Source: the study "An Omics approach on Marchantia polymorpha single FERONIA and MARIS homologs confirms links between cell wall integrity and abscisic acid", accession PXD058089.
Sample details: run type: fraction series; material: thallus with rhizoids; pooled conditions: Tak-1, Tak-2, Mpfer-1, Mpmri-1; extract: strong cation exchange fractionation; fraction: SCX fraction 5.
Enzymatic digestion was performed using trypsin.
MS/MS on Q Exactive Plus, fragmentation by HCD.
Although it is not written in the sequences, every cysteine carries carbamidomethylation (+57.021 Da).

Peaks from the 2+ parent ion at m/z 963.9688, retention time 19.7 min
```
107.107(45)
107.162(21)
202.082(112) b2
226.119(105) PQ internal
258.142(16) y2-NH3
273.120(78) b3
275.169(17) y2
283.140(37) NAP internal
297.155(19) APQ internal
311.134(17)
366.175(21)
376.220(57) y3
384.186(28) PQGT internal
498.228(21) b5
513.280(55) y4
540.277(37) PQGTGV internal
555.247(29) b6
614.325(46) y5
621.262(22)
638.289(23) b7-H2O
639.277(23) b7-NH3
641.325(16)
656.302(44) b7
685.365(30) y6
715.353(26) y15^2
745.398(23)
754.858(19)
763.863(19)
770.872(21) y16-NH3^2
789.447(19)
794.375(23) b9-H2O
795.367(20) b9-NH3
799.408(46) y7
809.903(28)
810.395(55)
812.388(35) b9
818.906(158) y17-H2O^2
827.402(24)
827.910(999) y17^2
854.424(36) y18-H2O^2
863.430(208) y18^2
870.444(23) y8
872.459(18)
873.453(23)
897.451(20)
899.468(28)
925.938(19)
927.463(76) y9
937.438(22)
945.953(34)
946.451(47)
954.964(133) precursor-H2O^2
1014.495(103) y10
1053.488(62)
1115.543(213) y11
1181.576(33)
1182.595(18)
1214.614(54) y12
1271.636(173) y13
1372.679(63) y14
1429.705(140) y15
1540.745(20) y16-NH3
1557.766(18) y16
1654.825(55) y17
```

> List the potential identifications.
SNAPQGTGVTSGANATHTQK
P(correct): 99%